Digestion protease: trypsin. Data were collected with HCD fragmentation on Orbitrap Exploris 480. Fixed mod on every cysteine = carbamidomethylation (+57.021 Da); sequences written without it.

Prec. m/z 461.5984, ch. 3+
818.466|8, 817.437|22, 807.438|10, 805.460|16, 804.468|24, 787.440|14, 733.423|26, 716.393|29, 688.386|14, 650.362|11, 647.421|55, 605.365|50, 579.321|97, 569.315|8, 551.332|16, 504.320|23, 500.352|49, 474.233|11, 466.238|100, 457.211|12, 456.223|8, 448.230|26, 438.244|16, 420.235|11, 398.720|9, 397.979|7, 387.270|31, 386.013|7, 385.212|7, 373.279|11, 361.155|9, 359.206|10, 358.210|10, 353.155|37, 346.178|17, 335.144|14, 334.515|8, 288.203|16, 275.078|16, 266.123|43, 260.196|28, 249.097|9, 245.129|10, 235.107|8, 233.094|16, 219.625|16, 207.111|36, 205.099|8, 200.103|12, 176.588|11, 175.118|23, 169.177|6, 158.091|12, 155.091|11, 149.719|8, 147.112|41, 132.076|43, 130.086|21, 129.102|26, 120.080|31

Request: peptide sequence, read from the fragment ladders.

Neutral precursor mass: 1381.773 Da, from m/z 461.5984 at charge 3+.

y series, read from the C-terminus, starting from water plus a proton (19.018):
y1 147.112: +128.094 = K
y2 260.196: +113.084 = L/I
y3 373.279: +113.083 = L/I
y4 504.320: +131.041 = M
y5 605.365: +101.045 = T
y6 733.423: +128.058 = Q
y7 804.468: +71.045 = A
Delta (MH+ - last y): 578.31 = a gap that this step does not resolve

b ladder from the N-terminus, baseline proton = 1.007:
b2 266.123: +265.116 = a gap that could be H + Q
b3 353.155: +87.032 = S
b4 466.238: +113.083 = L/I
b5 579.321: +113.083 = L/I
b6 650.362: +71.041 = A

From these steps alone: <265.116>SLLAQTMLLK. Mass does not tell L from I, so L stands for either.

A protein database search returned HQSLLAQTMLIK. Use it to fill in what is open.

HQ accounts for the 265.116 gap (calc. 265.117).
The peptide's calculated mass is 1381.775 Da.

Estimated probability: 99%
Peak identities: y(1) (147.112); y(2) (260.196); y(3) (373.279); y(4) (504.320); y(5) (605.365); y(6) (733.423); y(7) (804.468); b(2) (266.123); b(3) (353.155); b(4) (466.238); b(5) (579.321); b(6) (650.362); y(1)-H2O (129.102); y(1)-NH3 (130.086); y(6)-NH3 (716.393); y(6)-H2O²⁺ (358.210); y(7)-NH3 (787.440); b(2)-NH3 (249.097); b(3)-H2O (335.144); b(4)-H2O (448.230); a(4) (438.244); int AQ (200.103); int TM-CO (205.099); int TM (233.094); int ML (245.129); int TML (346.178); int QTML (474.233)